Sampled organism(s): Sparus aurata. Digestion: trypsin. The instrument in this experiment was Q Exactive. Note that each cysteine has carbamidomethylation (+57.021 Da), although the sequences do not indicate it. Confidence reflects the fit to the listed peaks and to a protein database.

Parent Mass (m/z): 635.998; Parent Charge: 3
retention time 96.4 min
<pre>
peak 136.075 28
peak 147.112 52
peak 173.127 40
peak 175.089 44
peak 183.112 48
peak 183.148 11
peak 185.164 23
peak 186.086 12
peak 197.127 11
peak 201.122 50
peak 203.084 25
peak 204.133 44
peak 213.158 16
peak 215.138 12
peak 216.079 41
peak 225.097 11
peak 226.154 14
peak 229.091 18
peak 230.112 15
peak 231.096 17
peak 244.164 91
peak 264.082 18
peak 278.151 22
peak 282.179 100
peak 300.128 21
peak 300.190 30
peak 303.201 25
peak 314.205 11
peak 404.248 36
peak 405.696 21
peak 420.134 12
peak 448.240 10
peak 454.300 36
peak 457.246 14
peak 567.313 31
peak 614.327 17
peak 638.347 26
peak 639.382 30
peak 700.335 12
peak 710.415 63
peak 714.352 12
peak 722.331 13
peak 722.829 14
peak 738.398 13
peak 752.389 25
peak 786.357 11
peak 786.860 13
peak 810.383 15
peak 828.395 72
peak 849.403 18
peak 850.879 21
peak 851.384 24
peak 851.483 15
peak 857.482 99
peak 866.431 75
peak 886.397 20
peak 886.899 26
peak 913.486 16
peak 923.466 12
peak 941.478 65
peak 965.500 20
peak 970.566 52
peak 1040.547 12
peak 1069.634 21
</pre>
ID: GATLSHFNIVNNAYTVGK
Estimated confidence: near certain, 99%
Elemental formula: C85H132N24O26 | Cleavages seen: 12 of 17 | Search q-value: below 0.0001 | From protein: Medium-chain acyl-CoA ligase ACSF2, mitochondrial (ACSF2, A0A671YHJ5) | Location: 268-285 | Species: Sparus aurata | Precursor neutral mass: 1904.972 Da
Peaks accounted for:
imm(Y)	136.075
y1	147.112
y2	204.133
b3	230.112
int(NNA)	300.128
y3	303.201
y4	404.248
b8-H2O^2+	405.696
y5	567.313
y6	638.347
b7	714.352
y7	752.389
b8-H2O	810.383
b8	828.395
y8-NH3	849.403
y8	866.431
a9	913.486
b9-H2O	923.466
b9	941.478
y9	965.500
b10	1040.547
Likely also present: VTVLFAGQPIPK (2+), giving b2 201.122, y2 244.164, b3 300.190, y4 454.300, y6 639.382, y7 710.415, y8 857.482, y9 970.566, y10 1069.634